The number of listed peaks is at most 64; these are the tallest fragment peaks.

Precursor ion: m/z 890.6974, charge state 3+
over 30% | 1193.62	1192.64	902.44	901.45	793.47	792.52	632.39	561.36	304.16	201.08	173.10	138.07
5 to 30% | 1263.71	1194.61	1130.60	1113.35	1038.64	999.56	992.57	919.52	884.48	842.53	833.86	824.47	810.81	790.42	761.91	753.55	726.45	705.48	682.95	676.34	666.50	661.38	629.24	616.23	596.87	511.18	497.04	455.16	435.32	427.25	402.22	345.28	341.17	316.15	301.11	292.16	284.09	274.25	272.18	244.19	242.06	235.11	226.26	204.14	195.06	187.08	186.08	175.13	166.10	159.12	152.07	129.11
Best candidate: TVM[Oxidation]SGENADEASTAPGHPQDGS[Phospho]YPR
Certainty: firm, 99%
Elemental formula: C105H161N32O46PS | Mass error: +0.1 ppm | Bond coverage: 5 of 24 | Protein's organism: Mus musculus | Neutral mass: 2669.070 Da | Order taken from the database: T1-V2, M3-E10, A11-H17, P18-Y23
Fragment annotation:
175.13,y_1
272.18,y_2
999.56,y_8
810.81,y_15^2+
201.08,b_2
676.34,y_6-H3PO4
901.45,y_8-H3PO4
1192.64,y_11-H3PO4
632.39,y_12-H3PO4^2+
682.95,y_13-H3PO4^2+
726.45,y_14-H3PO4^2+
761.91,y_15-H3PO4^2+
919.52,y_18-H3PO4^2+
173.10,a_2
435.32,y_3 or b_4
561.36,y_5-H3PO4 or b_11^2+

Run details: The sample originates from Mus musculus. The peptides were measured on Orbitrap Fusion Lumos. Fragment tolerance: 0.5 m/z.